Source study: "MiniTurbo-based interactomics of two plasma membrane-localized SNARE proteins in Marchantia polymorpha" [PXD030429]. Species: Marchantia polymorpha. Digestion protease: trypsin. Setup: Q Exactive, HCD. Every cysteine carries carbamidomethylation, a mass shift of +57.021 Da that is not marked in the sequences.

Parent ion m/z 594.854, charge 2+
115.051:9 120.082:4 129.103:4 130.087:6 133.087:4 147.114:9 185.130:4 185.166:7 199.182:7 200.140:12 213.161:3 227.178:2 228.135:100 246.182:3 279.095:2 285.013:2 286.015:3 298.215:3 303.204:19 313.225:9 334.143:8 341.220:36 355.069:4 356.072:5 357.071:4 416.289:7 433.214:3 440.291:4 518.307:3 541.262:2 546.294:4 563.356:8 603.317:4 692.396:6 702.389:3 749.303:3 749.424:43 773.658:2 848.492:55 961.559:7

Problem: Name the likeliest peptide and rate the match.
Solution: (carb)-ALIVGEFIGVK - 90%

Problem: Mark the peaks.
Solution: 147.11 -> y1, 246.18 -> y2, 303.20 -> y3, 416.29 -> y4, 563.36 -> y5, 692.40 -> y6, 749.42 -> y7, 848.49 -> y8, 115.05 -> b1, 228.14 -> b2, 341.22 -> b3, 440.29 -> b4, 129.10 -> y1-18, 130.09 -> y1-17, 200.14 -> a2, 313.23 -> a3, 185.17 -> int. IV-28, 199.18 -> int. LI-28, 213.16 -> int. IV, 227.18 -> int. LI, 334.14 -> int. GEF, 120.08 -> imm F

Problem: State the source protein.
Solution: Uncharacterized protein (AXG93_1231s1040, A0A176VRN6), residues 57 to 67; number of other genes with the same peptide: 1.

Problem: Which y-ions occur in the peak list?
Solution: y1, y2, y3, y4, y5, y6, y7 and y8.

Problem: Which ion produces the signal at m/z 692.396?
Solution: The ion observed at m/z 692.396 is y6. It represents the last 6 residues (EFIGVK), charge 1+.